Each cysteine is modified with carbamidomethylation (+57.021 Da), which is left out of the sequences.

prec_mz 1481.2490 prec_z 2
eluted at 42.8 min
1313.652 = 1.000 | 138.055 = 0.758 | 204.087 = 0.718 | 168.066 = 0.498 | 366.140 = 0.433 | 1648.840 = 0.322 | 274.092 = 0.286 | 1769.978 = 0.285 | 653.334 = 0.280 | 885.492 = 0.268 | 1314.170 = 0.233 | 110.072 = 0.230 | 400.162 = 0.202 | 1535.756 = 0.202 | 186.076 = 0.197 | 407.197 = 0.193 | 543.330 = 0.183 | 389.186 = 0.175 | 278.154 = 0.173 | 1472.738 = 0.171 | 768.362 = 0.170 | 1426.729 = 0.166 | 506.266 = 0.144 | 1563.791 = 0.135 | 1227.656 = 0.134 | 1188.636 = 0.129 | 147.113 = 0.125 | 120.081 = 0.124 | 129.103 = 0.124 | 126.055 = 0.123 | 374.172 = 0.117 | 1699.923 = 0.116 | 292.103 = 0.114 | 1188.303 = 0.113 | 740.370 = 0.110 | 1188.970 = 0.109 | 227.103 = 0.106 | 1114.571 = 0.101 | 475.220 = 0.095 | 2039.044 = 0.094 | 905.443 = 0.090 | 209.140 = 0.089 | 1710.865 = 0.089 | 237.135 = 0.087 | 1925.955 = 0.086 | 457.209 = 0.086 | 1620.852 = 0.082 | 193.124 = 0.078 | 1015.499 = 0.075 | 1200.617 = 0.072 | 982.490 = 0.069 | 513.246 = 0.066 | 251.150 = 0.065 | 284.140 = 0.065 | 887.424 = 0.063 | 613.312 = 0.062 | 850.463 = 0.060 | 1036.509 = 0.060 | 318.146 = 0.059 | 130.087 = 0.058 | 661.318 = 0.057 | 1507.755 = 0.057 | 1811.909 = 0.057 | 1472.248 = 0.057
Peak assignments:
1313.652: y11
1648.840: b14
653.334: y5
110.072: imm. H
1535.756: b13
407.197: y3
389.186: y3-H2O
278.154: y2
1472.738: precursor-NH3(2+)
768.362: y6
1426.729: y12
506.266: y4
1563.791: y13
147.113: y1
120.081: imm. F
129.103: y1-H2O
374.172: int(PEF)
475.220: int(TPEF)
2039.044: y17
905.443: b8-H2O
1710.865: y14
1925.955: y16
1620.852: a14
1200.617: y20(2+)
982.490: y8
318.146: b3-H2O
130.087: y1-NH3
661.318: int(PSFTID)
1507.755: a13
1811.909: y15
1472.248: precursor-H2O(2+)
Likeliest peptide: FSTPEFTILNTFHIPSFTIDFVEMK, probability 99%
Cleavages seen: 15 of 24 | Protein: Apolipoprotein B-100 (APOB, P04114) | Position in protein: 2645-2669 | Taxon: Homo sapiens | Stretches of unproven order: F1-E5, F6-I8, P15-F17, T18-I19

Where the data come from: The material is from Homo sapiens. Conditions of this sample: material: blood plasma. Proteins were proteolysed with trypsin. Frag. method: HCD.